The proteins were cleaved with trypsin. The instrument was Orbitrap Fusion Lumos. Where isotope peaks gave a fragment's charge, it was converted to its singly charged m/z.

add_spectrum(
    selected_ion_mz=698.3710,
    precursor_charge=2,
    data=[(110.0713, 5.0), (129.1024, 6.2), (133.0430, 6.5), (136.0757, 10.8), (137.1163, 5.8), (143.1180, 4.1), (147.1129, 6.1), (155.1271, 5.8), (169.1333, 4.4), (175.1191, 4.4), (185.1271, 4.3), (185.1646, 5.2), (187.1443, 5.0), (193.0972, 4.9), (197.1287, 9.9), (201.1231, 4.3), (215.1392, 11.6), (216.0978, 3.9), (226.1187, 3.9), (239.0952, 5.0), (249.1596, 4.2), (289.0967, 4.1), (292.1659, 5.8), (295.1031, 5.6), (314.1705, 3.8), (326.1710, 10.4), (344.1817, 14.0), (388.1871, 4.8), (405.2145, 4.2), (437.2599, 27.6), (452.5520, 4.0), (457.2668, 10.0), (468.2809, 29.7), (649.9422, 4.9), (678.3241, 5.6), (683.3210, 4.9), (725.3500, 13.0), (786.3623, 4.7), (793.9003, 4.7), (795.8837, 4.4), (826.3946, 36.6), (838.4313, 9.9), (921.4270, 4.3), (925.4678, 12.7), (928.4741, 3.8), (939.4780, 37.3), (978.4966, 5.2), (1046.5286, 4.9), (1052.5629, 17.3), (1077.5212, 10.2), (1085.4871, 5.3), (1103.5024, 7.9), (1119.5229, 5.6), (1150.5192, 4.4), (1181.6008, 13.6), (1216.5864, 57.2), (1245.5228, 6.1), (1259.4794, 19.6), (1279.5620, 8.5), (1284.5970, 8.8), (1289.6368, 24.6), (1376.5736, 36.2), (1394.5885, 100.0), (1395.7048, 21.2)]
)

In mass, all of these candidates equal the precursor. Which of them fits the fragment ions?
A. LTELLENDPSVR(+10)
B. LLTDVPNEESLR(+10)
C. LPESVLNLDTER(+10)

A. b and y ions that find a matching peak: 9 for A, 1 for B and 2 for C.

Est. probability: 0.99
Marked peaks:
185.1271 y1
468.2809 y4
826.3946 y7
939.4780 y8
1052.5629 y9
1181.6008 y10
215.1392 b2
344.1817 b3
457.2668 b4
197.1287 b2-H2O
326.1710 b3-H2O
187.1443 a2